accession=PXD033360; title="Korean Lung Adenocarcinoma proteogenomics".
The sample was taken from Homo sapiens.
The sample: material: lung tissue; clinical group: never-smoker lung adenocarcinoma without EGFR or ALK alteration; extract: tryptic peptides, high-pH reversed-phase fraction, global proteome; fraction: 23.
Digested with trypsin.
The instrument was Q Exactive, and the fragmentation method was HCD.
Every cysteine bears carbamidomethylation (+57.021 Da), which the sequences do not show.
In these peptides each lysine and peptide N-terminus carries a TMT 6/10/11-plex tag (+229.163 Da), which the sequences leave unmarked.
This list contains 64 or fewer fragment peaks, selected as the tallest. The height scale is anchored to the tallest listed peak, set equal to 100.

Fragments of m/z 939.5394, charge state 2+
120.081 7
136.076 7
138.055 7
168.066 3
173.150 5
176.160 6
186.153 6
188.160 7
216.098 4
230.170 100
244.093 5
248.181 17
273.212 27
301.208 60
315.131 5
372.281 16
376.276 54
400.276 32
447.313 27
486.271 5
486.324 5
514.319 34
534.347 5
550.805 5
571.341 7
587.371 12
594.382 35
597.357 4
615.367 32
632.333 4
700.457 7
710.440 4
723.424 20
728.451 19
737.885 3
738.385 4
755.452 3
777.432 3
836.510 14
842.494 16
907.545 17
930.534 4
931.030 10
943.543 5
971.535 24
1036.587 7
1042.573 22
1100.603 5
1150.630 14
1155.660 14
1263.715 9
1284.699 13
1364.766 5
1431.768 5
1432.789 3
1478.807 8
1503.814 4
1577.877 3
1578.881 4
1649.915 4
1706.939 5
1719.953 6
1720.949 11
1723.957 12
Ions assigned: {"y1 +K": 376.276, "y2 +A": 447.313, "y3 +F": 594.382, "y4 +E": 723.424, "y5 +L": 836.510, "y6 +A": 907.545, "y7 +E": 1036.587, "y8 +N": 1150.630, "y9 +L": 1263.715, "y10 +T": 1364.766, "y11 +N": 1478.807, "y12 +V": 1577.877, "b1 +A": 301.208, "b2 +V": 400.276, "b3 +N": 514.319, "b4 +T": 615.367, "b5 +L": 728.451, "b6 +N": 842.494, "b7 +E": 971.535, "b8 +A": 1042.573, "b9 +L": 1155.660, "b10 +E": 1284.699, "b11 +F": 1431.768, "b4-H2O": 597.357, "b5-H2O": 710.440, "a1": 273.212, "a2": 372.281, "a3": 486.324, "a4": 587.371, "a5": 700.457, "a7": 943.543, "parent-H2O²⁺": 930.534, "parent-NH3²⁺": 931.030, "int. NT": 216.098, "int. NE": 244.093, "int. NEA": 315.131, "imm(F)": 120.081, "whole tag": 230.170, "y12+i": 1578.881}
Suggested sequence: AVNTLNEALEFAK
Chance of being right: 0.99
Mass error: -1.2 ppm
Explained intensity: 83%
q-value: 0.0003